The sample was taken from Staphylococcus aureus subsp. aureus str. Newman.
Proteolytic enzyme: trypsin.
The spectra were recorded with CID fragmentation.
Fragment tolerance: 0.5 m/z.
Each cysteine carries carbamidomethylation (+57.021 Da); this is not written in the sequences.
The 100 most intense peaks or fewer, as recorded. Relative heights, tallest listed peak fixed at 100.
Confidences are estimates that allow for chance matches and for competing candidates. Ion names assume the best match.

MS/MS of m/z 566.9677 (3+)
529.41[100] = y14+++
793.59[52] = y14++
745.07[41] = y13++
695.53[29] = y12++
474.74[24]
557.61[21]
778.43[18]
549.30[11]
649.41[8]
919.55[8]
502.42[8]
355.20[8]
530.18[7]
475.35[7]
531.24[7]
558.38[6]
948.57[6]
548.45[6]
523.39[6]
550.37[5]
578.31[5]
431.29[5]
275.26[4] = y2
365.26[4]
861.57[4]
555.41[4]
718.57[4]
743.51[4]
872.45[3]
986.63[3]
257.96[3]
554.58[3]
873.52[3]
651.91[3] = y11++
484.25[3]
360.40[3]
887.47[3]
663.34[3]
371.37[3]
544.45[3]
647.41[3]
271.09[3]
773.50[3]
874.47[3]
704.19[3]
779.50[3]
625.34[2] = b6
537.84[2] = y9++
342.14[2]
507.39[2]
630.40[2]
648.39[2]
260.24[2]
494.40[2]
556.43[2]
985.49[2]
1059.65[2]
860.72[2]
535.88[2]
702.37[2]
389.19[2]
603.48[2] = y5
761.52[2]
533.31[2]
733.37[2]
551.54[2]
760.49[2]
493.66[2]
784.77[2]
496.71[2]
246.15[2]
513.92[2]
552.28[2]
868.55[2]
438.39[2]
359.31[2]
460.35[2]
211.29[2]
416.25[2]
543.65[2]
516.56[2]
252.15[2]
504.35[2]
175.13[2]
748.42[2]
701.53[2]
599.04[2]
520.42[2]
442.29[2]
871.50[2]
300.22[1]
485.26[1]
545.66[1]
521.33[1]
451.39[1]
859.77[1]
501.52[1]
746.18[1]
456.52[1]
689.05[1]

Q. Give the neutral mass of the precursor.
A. Subtract 1.00728 from the m/z and multiply the result by 3: 1697.881 Da.

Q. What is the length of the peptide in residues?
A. Residues: 15.

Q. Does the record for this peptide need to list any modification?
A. Modifications to report: none.

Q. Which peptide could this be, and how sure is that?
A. IPVSVEENIDNVDKK
How sure: 99%
Next best: nothing close

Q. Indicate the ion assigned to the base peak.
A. m/z: 529.41 | Ion: y14+++ | Description: the last 14 residues (PVSVEENIDNVDKK), charge 3+

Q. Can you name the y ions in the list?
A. y2, y5, y9, y11, y12, y13 and y14.